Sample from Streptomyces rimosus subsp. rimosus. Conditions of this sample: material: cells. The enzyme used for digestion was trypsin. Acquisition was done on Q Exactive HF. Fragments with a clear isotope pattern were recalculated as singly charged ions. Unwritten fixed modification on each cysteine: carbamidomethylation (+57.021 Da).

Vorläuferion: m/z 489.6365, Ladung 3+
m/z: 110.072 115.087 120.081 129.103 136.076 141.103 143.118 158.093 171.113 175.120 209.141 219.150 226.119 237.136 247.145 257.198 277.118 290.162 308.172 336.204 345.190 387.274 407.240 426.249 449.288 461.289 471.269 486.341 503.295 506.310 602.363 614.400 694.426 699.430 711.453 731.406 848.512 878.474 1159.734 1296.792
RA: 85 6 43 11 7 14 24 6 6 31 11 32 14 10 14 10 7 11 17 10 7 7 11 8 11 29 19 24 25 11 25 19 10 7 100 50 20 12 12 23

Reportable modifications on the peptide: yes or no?
No modifications to list.

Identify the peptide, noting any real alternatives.
GIHVVIHPQVIVR - 99%

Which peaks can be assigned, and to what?
711.453 → y6
110.072 → imm H
175.120 → y1
486.341 → y4
143.118 → a2
1296.792 → y11
848.512 → y7
614.400 → y5
308.172 → b3
226.119 → internal-PQ
1159.734 → y10
209.141 → internal-HV-CO
449.288 → internal-IHVV
290.162 → b3-H2O
407.240 → b4
506.310 → b5
694.426 → y6-NH3
237.136 → internal-HV
336.204 → internal-HVV
387.274 → y3
171.113 → b2
158.093 → y1-NH3

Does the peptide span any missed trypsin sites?
No.